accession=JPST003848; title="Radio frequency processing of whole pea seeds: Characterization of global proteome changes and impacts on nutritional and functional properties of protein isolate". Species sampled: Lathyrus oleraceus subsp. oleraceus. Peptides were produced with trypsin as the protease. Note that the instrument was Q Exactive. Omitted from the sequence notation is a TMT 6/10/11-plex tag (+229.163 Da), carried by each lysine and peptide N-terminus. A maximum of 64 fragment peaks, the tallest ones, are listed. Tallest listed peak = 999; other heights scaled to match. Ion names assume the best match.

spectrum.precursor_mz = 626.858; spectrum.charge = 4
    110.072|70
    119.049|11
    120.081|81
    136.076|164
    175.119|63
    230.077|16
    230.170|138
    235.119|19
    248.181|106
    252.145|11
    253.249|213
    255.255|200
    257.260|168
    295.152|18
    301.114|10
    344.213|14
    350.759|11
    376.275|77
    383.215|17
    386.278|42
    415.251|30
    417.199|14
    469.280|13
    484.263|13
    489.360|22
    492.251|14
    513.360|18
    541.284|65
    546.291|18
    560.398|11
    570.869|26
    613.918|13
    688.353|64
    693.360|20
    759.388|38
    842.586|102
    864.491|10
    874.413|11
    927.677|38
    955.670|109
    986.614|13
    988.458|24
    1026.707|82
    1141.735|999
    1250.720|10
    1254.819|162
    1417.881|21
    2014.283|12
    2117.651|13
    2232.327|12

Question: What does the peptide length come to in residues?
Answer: It contains 19 residues.

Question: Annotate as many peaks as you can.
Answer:
175.119: y1
383.215: y3
484.263: y4
541.284: y5
688.353: y6
759.388: y7
874.413: y8
988.458: y9
350.759: b2²⁺
386.278: b3²⁺
842.586: b4
955.670: b5
1026.707: b6
1141.735: b7
1254.819: b8
1417.881: b9
295.152: y2-NH3
927.677: a5
230.077: int(ND)
301.114: int(NDA)
110.072: imm(H)
120.081: imm(F)
136.076: imm(Y)
230.170: whole tag

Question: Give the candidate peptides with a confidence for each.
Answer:
1. KLAALADLYVNDAFGTAHR (99%)

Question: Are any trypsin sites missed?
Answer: 1 missed, following K1.

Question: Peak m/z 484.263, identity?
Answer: m/z 484.263 = y4; the last 4 residues (TAHR), charge 1+.

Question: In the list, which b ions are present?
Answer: b2, b3, b4, b5, b6, b7, b8 and b9.

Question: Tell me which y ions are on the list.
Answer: y1, y3, y4, y5, y6, y7, y8 and y9.